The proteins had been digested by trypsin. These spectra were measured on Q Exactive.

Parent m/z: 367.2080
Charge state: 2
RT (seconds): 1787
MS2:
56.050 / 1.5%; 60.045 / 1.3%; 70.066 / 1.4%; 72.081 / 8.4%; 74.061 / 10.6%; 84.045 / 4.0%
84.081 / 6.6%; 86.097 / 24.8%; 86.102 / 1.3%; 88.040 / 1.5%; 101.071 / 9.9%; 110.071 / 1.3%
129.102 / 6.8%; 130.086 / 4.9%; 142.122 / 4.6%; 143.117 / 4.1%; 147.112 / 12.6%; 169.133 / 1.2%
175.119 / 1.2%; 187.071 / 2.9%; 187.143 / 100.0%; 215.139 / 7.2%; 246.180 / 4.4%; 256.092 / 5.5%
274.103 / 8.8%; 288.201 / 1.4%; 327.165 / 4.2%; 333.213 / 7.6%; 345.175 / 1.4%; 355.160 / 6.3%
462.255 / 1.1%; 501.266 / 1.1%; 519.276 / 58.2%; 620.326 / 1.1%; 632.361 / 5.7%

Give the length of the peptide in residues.
The peptide is 7 residues long.

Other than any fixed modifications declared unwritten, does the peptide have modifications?
No.

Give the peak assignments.
147.112,y1 +K
246.180,y2 +V
333.213,y3 +S
462.255,y4 +E
519.276,y5 +G
632.361,y6 +I
215.139,b2 +TI
129.102,y1-18
130.086,y1-17
501.266,y5-18
74.061,a1
187.143,a2
187.071,internal GE
256.092,internal GES-18
274.103,internal GES
60.045,imm. S
72.081,imm. V
84.045,imm. E-18
84.081,imm. K-17
86.097,imm. L/I

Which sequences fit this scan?
TIGESVK, 0.99

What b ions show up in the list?
b2.

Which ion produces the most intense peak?
The signal at m/z 187.143 is annotated a2: the first 2 residues (TI), charge 1+, minus CO.